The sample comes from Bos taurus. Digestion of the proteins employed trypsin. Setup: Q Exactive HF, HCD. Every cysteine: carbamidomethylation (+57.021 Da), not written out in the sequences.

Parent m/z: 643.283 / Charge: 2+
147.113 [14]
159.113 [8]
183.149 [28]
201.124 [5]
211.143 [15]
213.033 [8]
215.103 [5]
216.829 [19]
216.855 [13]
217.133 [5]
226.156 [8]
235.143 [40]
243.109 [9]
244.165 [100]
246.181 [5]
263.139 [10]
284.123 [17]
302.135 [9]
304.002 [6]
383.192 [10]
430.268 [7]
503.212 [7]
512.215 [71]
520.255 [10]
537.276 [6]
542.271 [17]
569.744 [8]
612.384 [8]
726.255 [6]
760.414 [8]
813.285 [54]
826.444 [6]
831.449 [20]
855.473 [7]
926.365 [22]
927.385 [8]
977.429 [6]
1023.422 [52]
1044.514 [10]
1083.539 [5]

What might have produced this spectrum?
{"VYPLSSCCGDK": "99%"}

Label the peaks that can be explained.
| m/z | ion |
|---|---|
| 512.215 | y(9)++ |
| 813.285 | y(7) |
| 1023.422 | y(9) |
| 235.143 | a(2) |
| 183.149 | int. PL-CO |
| 926.365 | y(8) |
| 211.143 | int. PL |
| 147.113 | y(1) |
| 263.139 | b(2) |
| 302.135 | y(3)-NH3 |
| 503.212 | y(9)-H2O++ |
| 726.255 | y(6) |
| 201.124 | int. LS |